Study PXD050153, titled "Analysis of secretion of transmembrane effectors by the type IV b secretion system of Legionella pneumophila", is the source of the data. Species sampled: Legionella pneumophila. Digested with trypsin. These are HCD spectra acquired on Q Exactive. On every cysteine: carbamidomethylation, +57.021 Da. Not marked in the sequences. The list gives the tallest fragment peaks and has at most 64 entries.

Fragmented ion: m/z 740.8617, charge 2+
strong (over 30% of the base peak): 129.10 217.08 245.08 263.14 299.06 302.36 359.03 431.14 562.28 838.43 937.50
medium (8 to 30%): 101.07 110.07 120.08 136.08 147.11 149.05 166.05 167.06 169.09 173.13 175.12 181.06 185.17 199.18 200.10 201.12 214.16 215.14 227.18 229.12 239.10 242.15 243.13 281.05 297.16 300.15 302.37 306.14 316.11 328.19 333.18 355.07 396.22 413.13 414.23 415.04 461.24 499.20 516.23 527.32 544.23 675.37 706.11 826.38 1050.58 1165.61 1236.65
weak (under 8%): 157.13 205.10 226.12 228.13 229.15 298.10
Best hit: DEADLVYLTQADK [0.99]
PTMs: none; Bond coverage: 10 of 12; Protein: Protein translocase subunit SecA (secA, Q5ZVH7); Location: 417-429; Protein's organism: Legionella pneumophila; Precursor neutral mass: 1479.709 Da; Order not fixed by the main ion series: D1-E2, A11-D12
Interpreted peaks: 838.43 y7 | 245.08 b2 | 217.08 a2 | 937.50 y8 | 431.14 b4 | 263.14 internal VY | 562.28 y5 | 129.10 y1-18 | 675.37 y6 | 316.11 b3 | 544.23 b5 | 414.23 internal LTQA | 1050.58 y9 | 201.12 internal DL-28 | 1165.61 y10 | 229.12 internal DL | 136.08 imm. Y | 300.15 internal ADL | 461.24 y4 | 200.10 internal QA | 1236.65 y11 | 413.13 b4-18 | 101.07 imm. Q | 147.11 y1 | 333.18 y3 | 215.14 internal LT | 516.23 a5 | 328.19 internal DLV | 298.10 b3-18